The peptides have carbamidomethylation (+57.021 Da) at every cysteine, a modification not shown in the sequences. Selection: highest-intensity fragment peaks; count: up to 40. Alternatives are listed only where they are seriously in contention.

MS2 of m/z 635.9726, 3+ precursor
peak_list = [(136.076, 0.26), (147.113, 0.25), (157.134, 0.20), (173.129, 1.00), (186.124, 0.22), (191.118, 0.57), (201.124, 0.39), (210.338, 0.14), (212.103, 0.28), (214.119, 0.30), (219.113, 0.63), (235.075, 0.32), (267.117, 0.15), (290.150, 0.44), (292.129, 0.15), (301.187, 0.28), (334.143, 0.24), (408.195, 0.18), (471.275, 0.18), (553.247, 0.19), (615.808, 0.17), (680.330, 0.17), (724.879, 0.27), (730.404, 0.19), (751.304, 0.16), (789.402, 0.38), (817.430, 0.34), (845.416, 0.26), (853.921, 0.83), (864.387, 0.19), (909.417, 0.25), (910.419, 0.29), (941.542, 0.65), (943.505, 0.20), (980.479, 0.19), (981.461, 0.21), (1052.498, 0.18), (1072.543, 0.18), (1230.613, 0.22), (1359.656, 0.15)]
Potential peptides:
* M(ox)SVNVESAESSWHTVVK	high, 99%
Mods: oxidation on M1
Chemical formula: C81H128N22O29S
Calculated mass: 1904.8938 Da
Bonds covered: 8 of 16
Species: Cupriavidus necator
Order not shown by the fragments: M1-S2, N4-V5, S7-A8, S10-T14
What each peak is:
m/z 147.113: y1
m/z 173.129: y3^2+
m/z 943.505: y8
m/z 1072.543: y9
m/z 1230.613: y11
m/z 615.808: y11^2+
m/z 1359.656: y12
m/z 680.330: y12^2+
m/z 235.075: b2
m/z 334.143: b3

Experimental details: In terms of species, the sample is from Cupriavidus necator H16. Conditions of this sample: strain: H16 (DSM 428); genome: GCA_000009285.2; material: whole cells; setting: chemostat steady state; medium: minimal medium, ammonium limitation (fructose carbon source); dilution rate: 0.20 per hour. Digestion enzyme: trypsin. Fragmentation was carried out by HCD, with Q Exactive HF as the instrument.